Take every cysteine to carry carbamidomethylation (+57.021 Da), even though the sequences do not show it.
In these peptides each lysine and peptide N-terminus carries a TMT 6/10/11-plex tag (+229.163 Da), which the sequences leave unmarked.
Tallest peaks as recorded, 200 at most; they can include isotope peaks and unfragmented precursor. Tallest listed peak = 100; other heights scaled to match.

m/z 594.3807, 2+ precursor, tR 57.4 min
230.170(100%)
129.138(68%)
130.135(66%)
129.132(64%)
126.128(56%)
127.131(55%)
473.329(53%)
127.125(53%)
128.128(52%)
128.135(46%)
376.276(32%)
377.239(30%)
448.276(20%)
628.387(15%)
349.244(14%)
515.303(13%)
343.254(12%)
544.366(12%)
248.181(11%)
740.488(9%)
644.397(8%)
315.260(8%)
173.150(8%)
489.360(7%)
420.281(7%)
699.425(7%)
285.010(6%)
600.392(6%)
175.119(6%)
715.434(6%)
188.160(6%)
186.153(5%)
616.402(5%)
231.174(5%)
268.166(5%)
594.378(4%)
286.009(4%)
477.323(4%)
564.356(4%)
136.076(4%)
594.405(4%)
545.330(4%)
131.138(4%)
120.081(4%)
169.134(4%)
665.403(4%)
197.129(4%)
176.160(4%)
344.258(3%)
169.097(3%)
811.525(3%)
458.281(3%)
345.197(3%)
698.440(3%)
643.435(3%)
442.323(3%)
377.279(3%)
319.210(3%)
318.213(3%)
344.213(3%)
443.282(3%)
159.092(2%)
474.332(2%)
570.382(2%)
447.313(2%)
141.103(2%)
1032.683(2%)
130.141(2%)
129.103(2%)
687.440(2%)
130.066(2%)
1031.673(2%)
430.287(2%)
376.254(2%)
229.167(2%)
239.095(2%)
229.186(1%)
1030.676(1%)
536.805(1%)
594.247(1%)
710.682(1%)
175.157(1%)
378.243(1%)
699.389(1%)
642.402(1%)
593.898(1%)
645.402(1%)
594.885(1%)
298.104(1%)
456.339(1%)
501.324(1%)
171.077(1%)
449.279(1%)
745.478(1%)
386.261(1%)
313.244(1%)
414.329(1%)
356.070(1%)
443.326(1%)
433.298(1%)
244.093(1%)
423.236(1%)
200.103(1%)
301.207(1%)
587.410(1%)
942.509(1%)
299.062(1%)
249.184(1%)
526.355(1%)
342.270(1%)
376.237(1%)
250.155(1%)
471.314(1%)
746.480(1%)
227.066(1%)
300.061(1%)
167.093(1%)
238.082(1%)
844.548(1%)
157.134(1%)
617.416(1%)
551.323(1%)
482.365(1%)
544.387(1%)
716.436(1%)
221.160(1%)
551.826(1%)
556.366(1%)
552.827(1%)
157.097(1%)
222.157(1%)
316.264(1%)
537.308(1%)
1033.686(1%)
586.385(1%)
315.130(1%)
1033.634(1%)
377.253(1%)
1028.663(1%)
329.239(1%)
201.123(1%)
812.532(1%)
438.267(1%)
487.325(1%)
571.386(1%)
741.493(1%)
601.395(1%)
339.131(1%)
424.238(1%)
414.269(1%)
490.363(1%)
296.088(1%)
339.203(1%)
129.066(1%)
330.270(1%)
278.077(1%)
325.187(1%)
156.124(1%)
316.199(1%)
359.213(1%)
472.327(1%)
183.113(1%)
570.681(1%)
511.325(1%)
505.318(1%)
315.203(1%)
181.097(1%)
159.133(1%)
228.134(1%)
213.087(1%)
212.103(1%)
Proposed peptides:
1. FAPVAPK - very high
Modified residues: only the fixed ones | Chemical formula: C52[13C]8H96N10[15N]2O12 | Monoisotopic mass: 1186.7480 Da | Error: -0.9 ppm | Bond coverage: 6 of 6
Matched peaks: 120.081 (immonium F) | 126.128 (reporter ion) | 127.125 (reporter ion) | 127.131 (reporter ion) | 128.128 (reporter ion) | 128.135 (reporter ion) | 129.132 (reporter ion) | 129.138 (reporter ion) | 130.135 (reporter ion) | 130.141 (reporter ion) | 131.138 (reporter ion) | 230.170 (whole tag) | 231.174 (whole tag iso1) | 268.166 (internal APV) | 339.203 (internal APVA) | 349.244 (a1) | 376.276 (y1) | 377.239 (b1) | 377.279 (y1 iso1) | 378.243 (b1 iso1) | 420.281 (a2) | 448.276 (b2) | 449.279 (b2 iso1) | 473.329 (y2) | 474.332 (y2 iso1) | 526.355 (y3-H2O) | 544.366 (y3) | 545.330 (b3) | 594.378 (precursor^2) | 594.885 (precursor^2 iso1) | 616.402 (a4) | 643.435 (y4) | 644.397 (b4) | 645.402 (b4 iso1) | 687.440 (a5) | 715.434 (b5) | 716.436 (b5 iso1) | 740.488 (y5) | 741.493 (y5 iso1) | 811.525 (y6) | 812.532 (y6 iso1)

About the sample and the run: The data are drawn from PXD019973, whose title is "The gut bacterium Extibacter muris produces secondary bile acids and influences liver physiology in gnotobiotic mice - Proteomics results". Organism: Mus musculus. Recorded for this sample: material: liver. Protease for the digest: trypsin. Instrument: Q Exactive HF.